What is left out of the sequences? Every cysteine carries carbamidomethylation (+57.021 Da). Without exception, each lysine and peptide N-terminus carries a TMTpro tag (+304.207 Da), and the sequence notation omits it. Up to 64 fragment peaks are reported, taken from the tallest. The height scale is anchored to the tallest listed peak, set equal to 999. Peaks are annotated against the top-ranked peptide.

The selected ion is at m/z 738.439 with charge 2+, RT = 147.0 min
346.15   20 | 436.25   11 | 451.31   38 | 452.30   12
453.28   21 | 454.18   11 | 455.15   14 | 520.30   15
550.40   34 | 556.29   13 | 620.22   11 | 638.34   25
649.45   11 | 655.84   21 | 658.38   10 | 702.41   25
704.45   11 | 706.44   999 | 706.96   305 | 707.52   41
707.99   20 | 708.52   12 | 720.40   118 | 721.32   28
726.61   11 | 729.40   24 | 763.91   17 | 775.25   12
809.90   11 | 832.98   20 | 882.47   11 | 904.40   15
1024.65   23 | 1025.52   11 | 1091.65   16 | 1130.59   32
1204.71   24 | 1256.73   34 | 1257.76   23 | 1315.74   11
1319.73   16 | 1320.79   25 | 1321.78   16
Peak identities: {"y8": 1024.65, "b2": 638.34, "b7": 1204.71, "b3-NH3": 720.40, "precursor-H2O^2+": 729.40, "b3-NH3 iso1": 721.32, "y8 iso1": 1025.52}
Proposed peptide: M[Oxidation]WVQLLIPR
Estimated confidence: 90%
Modified residues: oxidation on M1
Elemental formula: C63[13C]7H115N15[15N]2O15S
Calculated monoisotopic mass: 1474.8655 Da
Matched intensity: 12%
Protein match: Proteasome activator complex subunit 3 (PSME3, P61289)
Location: 138-146
Order not shown by the fragments: V3-I7, P8-R9

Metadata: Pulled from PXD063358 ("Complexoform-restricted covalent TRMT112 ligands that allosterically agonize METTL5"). Origin (species): Homo sapiens. Recorded for this sample: strain: Ramos; material: cells; extract: streptavidin enrichment of probe-labelled proteins (protein-directed ABPP); method: TMT multiplex, MS3, Orbitrap; multiplexed conditions: DMSO or competitors FWG-1A, FWG-1B, FWG-2A, FWG-2B (50 µM, 3 h) followed by alkyne probes FWG-3A, FWG-3B, FWG-4A, FWG-4B (10 µM, 1 h); fraction: 03. For digestion, trypsin was used. How were the ions fragmented? By CID. Expect fragment mass errors of up to 0.5 m/z.